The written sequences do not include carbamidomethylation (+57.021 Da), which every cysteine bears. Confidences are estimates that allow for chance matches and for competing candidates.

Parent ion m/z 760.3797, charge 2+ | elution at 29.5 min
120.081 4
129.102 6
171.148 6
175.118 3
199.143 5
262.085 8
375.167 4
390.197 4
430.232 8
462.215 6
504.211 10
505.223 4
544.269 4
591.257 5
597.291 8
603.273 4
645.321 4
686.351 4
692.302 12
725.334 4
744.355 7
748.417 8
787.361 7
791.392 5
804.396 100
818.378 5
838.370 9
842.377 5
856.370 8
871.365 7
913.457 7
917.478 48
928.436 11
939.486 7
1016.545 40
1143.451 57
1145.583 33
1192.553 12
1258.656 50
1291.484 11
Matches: {"TCLEVLPNYSPAR": 0.99}
Elemental formula: C66H106N18O21S
Monoisotopic mass: 1518.7501 Da
Matched intensity: 58%
Bond coverage: 7 of 12
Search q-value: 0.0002
Protein: Solanesyl diphosphate synthase (PPAR00522_LOCUS5736, A0A7S0YGP5)
Residues: 411-423
Precursor neutral mass: 1518.745 Da
Stretches of unproven order: T1-C2, P7-Y9, S10-A12
Matched peaks:
120.081 4 unknown
129.102 6 unknown
171.148 6 unknown
175.118 3 y1
199.143 5 unknown
262.085 8 b2
375.167 4 b3
390.197 4 unknown
430.232 8 y4
462.215 6 unknown
504.211 10 b4
505.223 4 unknown
544.269 4 unknown
591.257 5 unknown
597.291 8 unknown
603.273 4 b5
645.321 4 unknown
686.351 4 unknown
692.302 12 unknown
725.334 4 unknown
744.355 7 unknown
748.417 8 unknown
787.361 7 y7-NH3
791.392 5 unknown
804.396 100 y7
818.378 5 unknown
838.370 9 unknown
842.377 5 unknown
856.370 8 unknown
871.365 7 unknown
913.457 7 unknown
917.478 48 y8
928.436 11 unknown
939.486 7 unknown
1016.545 40 y9
1143.451 57 unknown
1145.583 33 y10
1192.553 12 unknown
1258.656 50 y11
1291.484 11 unknown

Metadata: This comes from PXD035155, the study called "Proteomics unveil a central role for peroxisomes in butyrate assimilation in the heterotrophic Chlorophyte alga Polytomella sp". Source organism: Polytomella sp. SAG 198.80. Recorded for this sample: strain: SAG 198.80; material: cells; medium: HBP medium with butyrate (1 gC/L); time: exponential growth phase. Protein digestion was performed with trypsin. Acquisition was done on Q Exactive HF.